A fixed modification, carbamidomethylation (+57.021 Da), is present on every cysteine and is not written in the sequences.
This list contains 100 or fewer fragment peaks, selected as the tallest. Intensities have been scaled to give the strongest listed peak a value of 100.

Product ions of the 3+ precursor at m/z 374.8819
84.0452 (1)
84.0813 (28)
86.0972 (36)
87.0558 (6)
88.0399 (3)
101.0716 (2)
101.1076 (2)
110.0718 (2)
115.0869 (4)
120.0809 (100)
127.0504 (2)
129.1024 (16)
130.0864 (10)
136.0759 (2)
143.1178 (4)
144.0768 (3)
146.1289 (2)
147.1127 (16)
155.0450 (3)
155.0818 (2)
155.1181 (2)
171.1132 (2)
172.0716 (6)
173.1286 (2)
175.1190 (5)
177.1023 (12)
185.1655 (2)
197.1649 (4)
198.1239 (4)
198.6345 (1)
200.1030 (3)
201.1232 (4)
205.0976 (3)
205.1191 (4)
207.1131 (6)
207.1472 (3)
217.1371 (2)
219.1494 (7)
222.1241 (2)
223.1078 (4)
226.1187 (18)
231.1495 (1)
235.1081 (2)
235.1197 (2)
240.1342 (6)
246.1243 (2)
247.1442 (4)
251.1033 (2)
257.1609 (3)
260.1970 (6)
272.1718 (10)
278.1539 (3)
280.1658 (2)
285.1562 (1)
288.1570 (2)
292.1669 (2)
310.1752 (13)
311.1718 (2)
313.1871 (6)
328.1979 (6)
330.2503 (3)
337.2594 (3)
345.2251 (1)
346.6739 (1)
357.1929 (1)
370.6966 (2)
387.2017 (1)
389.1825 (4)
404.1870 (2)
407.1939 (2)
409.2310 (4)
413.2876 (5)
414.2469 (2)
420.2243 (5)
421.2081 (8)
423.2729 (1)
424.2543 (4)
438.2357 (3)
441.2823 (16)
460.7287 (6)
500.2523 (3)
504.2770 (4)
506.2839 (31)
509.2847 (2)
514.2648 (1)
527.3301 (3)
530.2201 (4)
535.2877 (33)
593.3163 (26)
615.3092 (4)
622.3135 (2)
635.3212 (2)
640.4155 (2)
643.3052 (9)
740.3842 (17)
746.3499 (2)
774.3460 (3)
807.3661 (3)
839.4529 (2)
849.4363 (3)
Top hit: KQAIFPQYK
Confidence in the match: near certain
Precursor mass error: +0.5 ppm; Backbone bonds with an ion: 7 of 8; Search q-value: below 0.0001; From protein: Aldehyde-alcohol dehydrogenase (adhE, A0A0B7H3C5); Observed mass: 1121.624 Da; Order not shown by the fragments: K1-Q2
Matched peaks: [(120.0809, "b2-H2O^2+"), (86.0972, "imm. L/I"), (535.2877, "y4"), (84.0813, "imm. K-NH3"), (226.1187, "internal-PQ"), (147.1127, "y1"), (129.1024, "y1-H2O"), (441.2823, "b4"), (310.1752, "y2"), (130.0864, "y1-NH3"), (421.2081, "y3-NH3"), (240.1342, "b2-NH3"), (328.1979, "b3"), (313.1871, "internal-QAI"), (420.2243, "y3-H2O"), (413.2876, "a4"), (389.1825, "internal-PQY"), (424.2543, "b4-NH3"), (198.1239, "internal-PQ-CO"), (438.2357, "y3"), (257.1609, "b2"), (200.1030, "internal-QA"), (136.0759, "imm. Y"), (311.1718, "b3-NH3"), (101.0716, "imm. Q"), (101.1076, "a1"), (292.1669, "y2-H2O"), (84.0452, "imm. Q-NH3"), (423.2729, "b4-H2O")]
Probably mixed in: NGIVFSPHPR (3+, m/z 375.20): b2 172.0716, y1 175.1190, y2 272.1718, b3 285.1562, y3 409.2310, y4 506.2839, y5 593.3163, y6 740.3842, y7 839.4529

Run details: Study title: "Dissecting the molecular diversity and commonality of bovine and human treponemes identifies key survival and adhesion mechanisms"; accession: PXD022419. Sample conditions: organism: Treponema phagedenis; material: cell pellet. The proteins had been digested by trypsin. Analysis was carried out on Q Exactive.